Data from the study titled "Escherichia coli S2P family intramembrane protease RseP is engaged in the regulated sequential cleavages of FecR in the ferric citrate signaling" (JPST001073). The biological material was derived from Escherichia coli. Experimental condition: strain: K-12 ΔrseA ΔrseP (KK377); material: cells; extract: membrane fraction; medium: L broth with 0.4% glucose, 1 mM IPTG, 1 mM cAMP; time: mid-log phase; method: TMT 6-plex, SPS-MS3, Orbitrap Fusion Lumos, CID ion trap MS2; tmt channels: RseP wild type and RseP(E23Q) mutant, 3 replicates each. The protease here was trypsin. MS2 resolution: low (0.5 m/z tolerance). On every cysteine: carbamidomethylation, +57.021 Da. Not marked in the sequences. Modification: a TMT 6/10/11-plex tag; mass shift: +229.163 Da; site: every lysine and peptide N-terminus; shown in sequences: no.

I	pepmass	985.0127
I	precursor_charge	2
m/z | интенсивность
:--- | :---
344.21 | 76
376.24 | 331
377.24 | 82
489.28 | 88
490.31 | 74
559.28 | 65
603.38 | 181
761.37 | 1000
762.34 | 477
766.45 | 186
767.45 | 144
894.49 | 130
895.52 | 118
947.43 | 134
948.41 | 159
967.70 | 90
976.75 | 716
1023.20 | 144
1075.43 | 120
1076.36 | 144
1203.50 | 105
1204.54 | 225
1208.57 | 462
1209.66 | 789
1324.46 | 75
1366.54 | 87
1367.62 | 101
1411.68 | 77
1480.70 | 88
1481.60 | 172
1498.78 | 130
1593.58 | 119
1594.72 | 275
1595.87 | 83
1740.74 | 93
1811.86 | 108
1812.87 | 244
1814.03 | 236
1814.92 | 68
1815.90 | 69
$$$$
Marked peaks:
| m/z | ion |
|---|---|
| 376.24 | y1 +K |
| 489.28 | y2 +I |
| 603.38 | y3 +N |
| 766.45 | y4 +Y |
| 894.49 | y5 +Q |
| 1208.57 | y7 +WQ |
| 344.21 | b1 +N |
| 559.28 | b3 +QS |
| 761.37 | b5 +SD |
| 947.43 | b6 +W |
| 1075.43 | b7 +Q |
| 1203.50 | b8 +Q |
| 1366.54 | b9 +Y |
| 1593.58 | b11 +NI |
| 1480.70 | b10 or y10-NH3 |
| 377.24 | y1 13C |
| 762.34 | b5 13C |
Peptide call: NQSSDWQQYNIK
Confidence: 0.99
Elemental formula: C81[13C]8H135N21[15N]2O27; Calculated mass: 1968.0107 Da; Intensity explained: 46%; Cleavages seen: 9 of 11; Protein: Outer-membrane lipoprotein carrier protein (lolA, P61318); Location: 117-128; Species: Escherichia coli